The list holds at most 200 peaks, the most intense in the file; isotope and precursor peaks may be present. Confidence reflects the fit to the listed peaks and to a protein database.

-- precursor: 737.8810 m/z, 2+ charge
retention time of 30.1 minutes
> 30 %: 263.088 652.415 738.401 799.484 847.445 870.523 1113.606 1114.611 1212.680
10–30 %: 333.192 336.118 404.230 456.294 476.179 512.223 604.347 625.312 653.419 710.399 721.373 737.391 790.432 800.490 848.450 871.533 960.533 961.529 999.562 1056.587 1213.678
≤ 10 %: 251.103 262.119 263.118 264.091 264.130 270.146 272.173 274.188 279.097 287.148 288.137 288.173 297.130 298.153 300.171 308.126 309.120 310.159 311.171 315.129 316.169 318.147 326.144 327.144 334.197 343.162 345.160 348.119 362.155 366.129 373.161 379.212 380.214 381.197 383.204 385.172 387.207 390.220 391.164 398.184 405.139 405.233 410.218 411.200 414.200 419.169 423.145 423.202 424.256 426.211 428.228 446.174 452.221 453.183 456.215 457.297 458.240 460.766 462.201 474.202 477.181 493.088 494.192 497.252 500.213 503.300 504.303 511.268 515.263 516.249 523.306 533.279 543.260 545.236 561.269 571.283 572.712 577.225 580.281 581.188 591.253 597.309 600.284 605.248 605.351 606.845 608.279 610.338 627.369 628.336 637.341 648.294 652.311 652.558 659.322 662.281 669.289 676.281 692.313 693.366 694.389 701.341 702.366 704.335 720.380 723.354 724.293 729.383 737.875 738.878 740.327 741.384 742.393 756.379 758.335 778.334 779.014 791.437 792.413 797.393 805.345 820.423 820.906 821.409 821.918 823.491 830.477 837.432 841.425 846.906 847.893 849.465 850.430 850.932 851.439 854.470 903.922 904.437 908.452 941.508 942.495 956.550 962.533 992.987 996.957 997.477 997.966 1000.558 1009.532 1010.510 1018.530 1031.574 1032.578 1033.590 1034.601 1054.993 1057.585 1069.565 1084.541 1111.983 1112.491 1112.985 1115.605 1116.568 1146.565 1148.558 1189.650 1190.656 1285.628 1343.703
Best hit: MMVGGEAFPVPLAR (prob. 99%)
Formula: C66H107N17O17S2 | Mass error: +0.1 ppm | Share of listed intensity explained: 40% | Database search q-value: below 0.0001 | Stretches of unproven order: P9-V10, P11-R14
Assigned peaks: 652.415: y6; 1113.606: y11; 263.088: b2; 799.484: y7; 870.523: y8; 1212.680: y12; 1114.611: y11 M+1; 456.294: y4; 653.419: y6 M+1; 1056.587: y10; 1213.678: y12 M+1; 800.490: y7 M+1; 871.533: y8 M+1; 999.562: y9; 1057.585: y10 M+1; 315.129: internal-GGEA; 362.155: b3; 343.162: internal-VGGE; 288.137: internal-MVG; 1000.558: y9 M+1; 345.160: internal-MVGG; 457.297: y4 M+1; 264.091: b2 M+1; 676.281: b7; 605.248: b6; 805.345: b8-H2O; 606.845: y12^2+; 1115.605: y11 M+2; 316.169: internal-AFP

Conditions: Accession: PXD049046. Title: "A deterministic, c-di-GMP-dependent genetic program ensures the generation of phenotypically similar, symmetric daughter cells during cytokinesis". The sample material stems from Myxococcus xanthus. Sample details: material: cells; treatment: biotin 100 µM and cephalexin 35 µg/ml; time: 4 h; medium: 1% CTT liquid medium; extract: streptavidin enrichment of biotinylated proteins, on-bead tryptic digest. Protease for the digest: trypsin. These are HCD spectra acquired on Orbitrap Exploris 480.